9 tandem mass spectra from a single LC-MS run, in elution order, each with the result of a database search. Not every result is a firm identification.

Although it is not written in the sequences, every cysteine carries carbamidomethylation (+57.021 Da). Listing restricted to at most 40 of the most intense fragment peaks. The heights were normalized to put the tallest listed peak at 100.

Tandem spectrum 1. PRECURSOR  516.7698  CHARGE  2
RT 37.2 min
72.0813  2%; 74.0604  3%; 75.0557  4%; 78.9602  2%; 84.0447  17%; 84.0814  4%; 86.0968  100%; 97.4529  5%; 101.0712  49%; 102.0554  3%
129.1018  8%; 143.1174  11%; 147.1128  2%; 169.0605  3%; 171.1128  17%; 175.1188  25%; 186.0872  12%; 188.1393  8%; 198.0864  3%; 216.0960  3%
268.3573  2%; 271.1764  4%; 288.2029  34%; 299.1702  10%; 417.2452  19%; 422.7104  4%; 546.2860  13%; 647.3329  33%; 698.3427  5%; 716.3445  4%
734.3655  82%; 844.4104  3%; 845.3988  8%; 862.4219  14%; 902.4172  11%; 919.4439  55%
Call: LGQSTEEIR, probability 99%
Peak identities: immonium T at 74.06, immonium E-H2O at 84.04, immonium L/I at 86.10, immonium Q at 101.07, immonium E at 102.06, a2 at 143.12, b2 at 171.11, y1 at 175.12, GQ internal at 186.09, QS-H2O internal at 198.09, QS internal at 216.10, a3 at 271.18, y2 at 288.20, b3 at 299.17, y3 at 417.25, y7-H2O++ at 422.71, y4 at 546.29, y5 at 647.33, y6 at 734.37, y7-H2O at 844.41, y7-NH3 at 845.40, y7 at 862.42, y8-NH3 at 902.42, y8 at 919.44

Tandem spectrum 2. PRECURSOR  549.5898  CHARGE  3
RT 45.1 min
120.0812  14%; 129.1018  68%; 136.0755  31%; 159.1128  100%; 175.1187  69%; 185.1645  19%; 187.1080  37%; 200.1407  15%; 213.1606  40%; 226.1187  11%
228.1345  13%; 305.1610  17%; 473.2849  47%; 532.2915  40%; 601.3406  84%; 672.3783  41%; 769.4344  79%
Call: SVDCSTNNPAQANLR, probability 90%
Peak identities: a2 at 159.11, y1 at 175.12, b2 at 187.11, NL-CO internal at 200.14, NL internal at 228.13, y4 at 473.28, y5 at 601.34, y6 at 672.38, y7 at 769.43

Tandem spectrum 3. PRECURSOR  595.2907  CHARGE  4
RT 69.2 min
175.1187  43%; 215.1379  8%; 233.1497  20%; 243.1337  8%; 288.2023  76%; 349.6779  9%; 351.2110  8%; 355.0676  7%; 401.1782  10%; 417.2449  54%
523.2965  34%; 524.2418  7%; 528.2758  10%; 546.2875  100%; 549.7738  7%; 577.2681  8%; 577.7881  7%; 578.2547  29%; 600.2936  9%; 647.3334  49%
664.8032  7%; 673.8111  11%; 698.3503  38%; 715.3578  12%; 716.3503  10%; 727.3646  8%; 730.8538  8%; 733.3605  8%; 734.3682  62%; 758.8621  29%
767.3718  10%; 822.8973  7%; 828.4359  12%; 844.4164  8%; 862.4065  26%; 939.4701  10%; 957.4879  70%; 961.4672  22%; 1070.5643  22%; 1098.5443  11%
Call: LGQYRN(deam)EVHTM(ox)LGQSTEEIR, probability 75%; alternatively LGQ(deam)YRNEVHTM(ox)LGQSTEEIR, probability 20%
These differ only in where the modification sits.
Peak identities (first sequence): y1 at 175.12, EI-CO internal at 215.14, EI internal at 243.13, y2 at 288.20, RN(deam)E internal at 401.18, y3 at 417.24, y4-H2O at 528.28, y4 at 546.29, b9++ at 549.77, b10++ at 600.29, y5 at 647.33, b11-H2O++ at 664.80, b11++ at 673.81, b6-H2O at 715.36, b6 at 733.36, y6 at 734.37, b13++ at 758.86, b14++ at 822.90, y7-H2O at 844.42, b7 at 862.41, b8 at 961.47, b9 at 1098.54

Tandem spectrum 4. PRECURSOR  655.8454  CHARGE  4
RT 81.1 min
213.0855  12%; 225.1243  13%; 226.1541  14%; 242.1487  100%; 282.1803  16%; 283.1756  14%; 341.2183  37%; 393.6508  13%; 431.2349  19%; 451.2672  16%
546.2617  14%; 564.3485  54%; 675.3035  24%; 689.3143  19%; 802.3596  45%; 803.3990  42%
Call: LQVLGPKPALPEGTEDTAKEDAANR, probability 90%
Peak identities: b2-NH3 at 225.12, PK internal at 226.15, b2 at 242.15, PAL internal at 282.18, GPK internal at 283.18, b3 at 341.22, y4 at 431.23, y5 at 546.26, y6 at 675.30, y13++ at 689.31, y15++ at 802.36, y7 at 803.40

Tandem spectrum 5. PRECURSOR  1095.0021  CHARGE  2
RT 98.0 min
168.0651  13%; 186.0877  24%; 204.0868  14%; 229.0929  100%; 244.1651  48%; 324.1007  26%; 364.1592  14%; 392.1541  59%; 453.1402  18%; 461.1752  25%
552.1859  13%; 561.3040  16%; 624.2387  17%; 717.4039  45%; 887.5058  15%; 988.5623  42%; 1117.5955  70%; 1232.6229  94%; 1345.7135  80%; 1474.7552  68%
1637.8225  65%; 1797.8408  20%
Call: (carb)-GQYCYELDETAVRPGYPK, probability 85%
Peak identities: b2 at 229.09, y2 at 244.17, YC internal at 324.10, a3 at 364.16, b3 at 392.15, CYE internal at 453.14, b4 at 552.19, y5 at 561.30, y6 at 717.40, y8 at 887.51, y9 at 988.56, y10 at 1117.60, y11 at 1232.62, y12 at 1345.71, y13 at 1474.76, y14 at 1637.82, y15 at 1797.84

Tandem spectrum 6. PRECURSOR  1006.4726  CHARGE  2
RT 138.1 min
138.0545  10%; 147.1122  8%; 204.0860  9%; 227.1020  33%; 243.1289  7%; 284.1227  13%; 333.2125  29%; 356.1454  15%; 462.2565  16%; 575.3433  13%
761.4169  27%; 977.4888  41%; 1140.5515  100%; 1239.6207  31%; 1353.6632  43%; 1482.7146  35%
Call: GTSGPEENVYSEWLESVK picked at isotope +1, probability 99%
Peak identities: y1 at 147.11, PE internal at 227.10, GPE internal at 284.12, y3 at 333.21, PEE internal at 356.15, y4 at 462.26, y5 at 575.34, y6 at 761.42, y8 at 977.49, y9 at 1140.55, y10 at 1239.62, y11 at 1353.66, y12 at 1482.71

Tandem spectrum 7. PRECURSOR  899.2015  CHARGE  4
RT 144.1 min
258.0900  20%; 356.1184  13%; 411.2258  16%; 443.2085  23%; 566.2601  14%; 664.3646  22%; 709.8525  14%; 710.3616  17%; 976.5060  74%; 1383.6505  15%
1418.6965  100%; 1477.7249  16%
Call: GDSGGPLICDGVLHGITAWGPIPCGKPNTPGVYTK picked at isotope +2, probability 60%
Peak identities: PC internal at 258.09, b5-H2O at 356.12, y3 at 411.23, PCGK internal at 443.21, b7-H2O at 566.26, y6 at 664.36, y13++ at 709.85, y9 at 976.51, y13 at 1418.70

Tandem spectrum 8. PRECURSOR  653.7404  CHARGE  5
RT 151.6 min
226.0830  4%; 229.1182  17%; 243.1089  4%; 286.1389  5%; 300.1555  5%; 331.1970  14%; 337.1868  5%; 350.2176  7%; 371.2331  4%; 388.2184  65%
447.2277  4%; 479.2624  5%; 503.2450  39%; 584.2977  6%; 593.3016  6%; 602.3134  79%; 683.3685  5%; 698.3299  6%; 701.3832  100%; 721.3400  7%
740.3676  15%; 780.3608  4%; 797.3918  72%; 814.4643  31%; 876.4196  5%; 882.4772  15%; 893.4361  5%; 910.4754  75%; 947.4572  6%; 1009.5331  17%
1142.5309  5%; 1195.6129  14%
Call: VIHENFGIVEGLMTTVHASTANQLVVDGPSK picked at isotope +1, probability 85%
Peak identities: VE internal at 229.12, NQ internal at 243.11, VEG internal at 286.14, EGL internal at 300.16, y3 at 331.20, b3 at 350.22, y4 at 388.22, b8-NH3++ at 447.23, b4 at 479.26, y5 at 503.25, y6-H2O at 584.30, b5 at 593.30, y6 at 602.31, y7-H2O at 683.37, y7 at 701.38, b6 at 740.37, b7-NH3 at 780.36, b7 at 797.39, y8 at 814.46, a8 at 882.48, b8 at 910.48, b11 at 1195.61

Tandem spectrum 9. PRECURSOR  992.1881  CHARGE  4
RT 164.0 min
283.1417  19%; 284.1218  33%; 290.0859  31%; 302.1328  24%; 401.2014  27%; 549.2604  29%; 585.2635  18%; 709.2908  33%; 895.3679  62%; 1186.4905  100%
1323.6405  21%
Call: ATEVPVSWDSFNN(deam)GDCFILDLGNNIYQWCGSGSNK, probability 40%; alternatively ATEVPVSWDSFN(deam)NGDCFILDLGNNIYQWCGSGSNK, probability 5%; alternatively ATEVPVSWDSFNNGDCFILDLGN(deam)NIYQWCGSGSNK, probability 5%; alternatively ATEVPVSWDSFNNGDCFILDLGNN(deam)IYQWCGSGSNK, probability 5%
Peak identities (first sequence): b3-H2O at 284.12, b3 at 302.13, b4 at 401.20, y6 at 549.26, PVSWD internal at 585.26, y7 at 709.29, y8 at 895.37, y10 at 1186.49

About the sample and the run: The enzyme used for digestion was trypsin. Note that the instrument was Q Exactive Plus.